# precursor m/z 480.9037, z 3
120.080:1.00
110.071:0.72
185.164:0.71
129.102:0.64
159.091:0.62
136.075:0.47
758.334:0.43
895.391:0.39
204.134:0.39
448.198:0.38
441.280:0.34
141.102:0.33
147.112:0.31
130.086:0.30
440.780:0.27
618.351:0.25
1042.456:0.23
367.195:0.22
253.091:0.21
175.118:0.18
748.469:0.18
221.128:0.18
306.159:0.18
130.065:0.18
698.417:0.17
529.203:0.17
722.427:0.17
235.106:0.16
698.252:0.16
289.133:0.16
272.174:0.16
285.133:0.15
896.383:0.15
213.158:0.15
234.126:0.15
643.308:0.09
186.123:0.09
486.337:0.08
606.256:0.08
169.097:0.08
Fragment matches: immonium H = 110.07; immonium F = 120.08; y_1-H2O = 129.10; y_1-NH3 = 130.09; immonium Y = 136.08; y_1 = 147.11; immonium W = 159.09; a_2 = 185.16; y_2-H2O = 186.12; y_2 = 204.13; b_2 = 213.16; int. HD = 253.09; int. FH = 285.13; y_3 = 367.20; y_7++ = 448.20; int. FHDE = 529.20; y_9-NH3++ = 606.26; y_5 = 643.31; y_6 = 758.33; y_7 = 895.39; y_8 = 1042.46
Peptide matches:
  VLWFHDEFYGK (99%)
Mods: none
Matched intensity: 69%
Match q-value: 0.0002
Protein match: Otopetrin-2 (MEDL_66828, A0A8S3VJZ8)
Species: Mytilus edulis
Observed mass: 1439.689 Da
Stretches of unproven order: V1-L2, E7-F8

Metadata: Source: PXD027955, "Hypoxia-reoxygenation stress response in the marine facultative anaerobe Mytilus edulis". Sample from Mytilus edulis. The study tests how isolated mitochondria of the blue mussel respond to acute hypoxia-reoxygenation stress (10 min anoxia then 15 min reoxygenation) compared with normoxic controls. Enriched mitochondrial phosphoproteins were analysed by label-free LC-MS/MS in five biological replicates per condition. Sample details: material: digestive gland mitochondria; extract: phosphoprotein enrichment; treatment: normoxic control. The proteins underwent trypsin digestion. Acquired on Q Exactive.